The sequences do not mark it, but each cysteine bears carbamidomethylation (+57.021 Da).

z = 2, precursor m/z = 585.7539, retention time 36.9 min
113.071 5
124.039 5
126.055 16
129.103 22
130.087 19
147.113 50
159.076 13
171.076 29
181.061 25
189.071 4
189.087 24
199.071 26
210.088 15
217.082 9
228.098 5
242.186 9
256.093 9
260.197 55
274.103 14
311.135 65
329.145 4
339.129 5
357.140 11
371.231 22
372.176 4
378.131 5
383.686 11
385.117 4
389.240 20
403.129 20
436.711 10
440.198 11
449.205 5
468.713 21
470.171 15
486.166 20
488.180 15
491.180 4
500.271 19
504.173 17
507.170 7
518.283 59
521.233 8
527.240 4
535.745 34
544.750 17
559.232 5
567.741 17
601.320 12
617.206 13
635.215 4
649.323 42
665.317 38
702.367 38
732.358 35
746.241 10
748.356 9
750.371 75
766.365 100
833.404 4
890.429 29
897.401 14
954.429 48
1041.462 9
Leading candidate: ESGM[+15.9949]TMEELK (about even); or ESGMTM[+15.9949]EELK (about even)
Positional isomers that this scan does not fully resolve.
Protein match: C4b-binding protein beta chain (C4BPB, P20851)
Species: Homo sapiens
Neutral mass: 1169.493 Da
Identified fragments (first sequence): 129.103 = y1-H2O | 130.087 = y1-NH3 | 147.113 = y1 | 189.087 = a2 | 199.071 = b2-H2O | 217.082 = b2 | 242.186 = y2-H2O | 256.093 = b3-H2O | 260.197 = y2 | 274.103 = b3 | 357.140 = b4-CH4SO | 371.231 = y3-H2O | 372.176 = int. EEL | 389.240 = y3 | 403.129 = b4-H2O | 440.198 = y7-H2O(2+) | 449.205 = y7(2+) | 468.713 = y8-H2O(2+) | 491.180 = int. TMEE | 500.271 = y4-H2O | 504.173 = b5-H2O | 518.283 = y4 | 521.233 = y9(2+) | 635.215 = b6-H2O | 649.323 = y5 | 732.358 = y6-H2O | 750.371 = y6 | 833.404 = y7-CH4SO | 890.429 = y8-CH4SO | 897.401 = y7 | 954.429 = y8 | 1041.462 = y9

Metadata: The biological source of the sample is Homo sapiens. Proteins were subjected to digestion with trypsin. Fragmentation used: HCD.